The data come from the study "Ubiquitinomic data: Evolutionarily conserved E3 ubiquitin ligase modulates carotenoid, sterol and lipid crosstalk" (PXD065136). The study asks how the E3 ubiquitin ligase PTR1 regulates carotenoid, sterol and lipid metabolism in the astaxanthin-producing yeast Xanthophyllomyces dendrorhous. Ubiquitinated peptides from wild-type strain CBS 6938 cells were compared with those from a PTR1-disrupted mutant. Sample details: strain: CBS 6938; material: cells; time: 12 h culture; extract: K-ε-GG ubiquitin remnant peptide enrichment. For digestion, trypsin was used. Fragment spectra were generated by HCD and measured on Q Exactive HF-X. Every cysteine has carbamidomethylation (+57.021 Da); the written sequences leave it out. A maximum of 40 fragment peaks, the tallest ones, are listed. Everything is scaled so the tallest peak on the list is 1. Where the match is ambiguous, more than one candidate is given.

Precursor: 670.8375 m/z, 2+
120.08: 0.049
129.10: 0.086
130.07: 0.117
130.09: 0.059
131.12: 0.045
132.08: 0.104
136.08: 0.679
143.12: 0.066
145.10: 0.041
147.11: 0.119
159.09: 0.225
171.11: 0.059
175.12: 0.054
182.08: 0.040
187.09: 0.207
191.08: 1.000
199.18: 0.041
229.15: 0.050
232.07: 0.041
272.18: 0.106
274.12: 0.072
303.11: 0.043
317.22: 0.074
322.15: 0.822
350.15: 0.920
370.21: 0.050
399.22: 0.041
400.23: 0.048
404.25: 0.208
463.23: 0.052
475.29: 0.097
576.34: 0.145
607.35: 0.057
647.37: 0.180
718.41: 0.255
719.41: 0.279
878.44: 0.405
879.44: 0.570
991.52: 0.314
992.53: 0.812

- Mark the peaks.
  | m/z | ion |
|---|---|
| 147.11 | y1 |
| 317.22 | y3 |
| 404.25 | y4 |
| 475.29 | y5 |
| 576.34 | y6 |
| 647.37 | y7 |
| 718.41 | y8 |
| 878.44 | y9 |
| 991.52 | y10 |
| 350.15 | b2 |
| 463.23 | b3 |
| 129.10 | y1-H2O |
| 130.09 | y1-NH3 |
| 322.15 | a2 |
| 143.12 | internal-GI-CO |
| 171.11 | internal-GI |
| 232.07 | internal-CA |
| 274.12 | internal-LC |
| 303.11 | internal-CAA |
| 136.08 | Imm-Y |
| 159.09 | Imm-W |

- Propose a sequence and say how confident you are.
  YWLCAATASGIK
Conf.: 99%

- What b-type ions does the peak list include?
  b2 and b3.

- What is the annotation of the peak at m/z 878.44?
  Ion y9 is the peak at m/z 878.44: the last 9 residues (CAATASGIK), charge 1+.

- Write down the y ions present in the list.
  y1, y3, y4, y5, y6, y7, y8, y9 and y10.

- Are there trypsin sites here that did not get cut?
  Missed cleavages: none.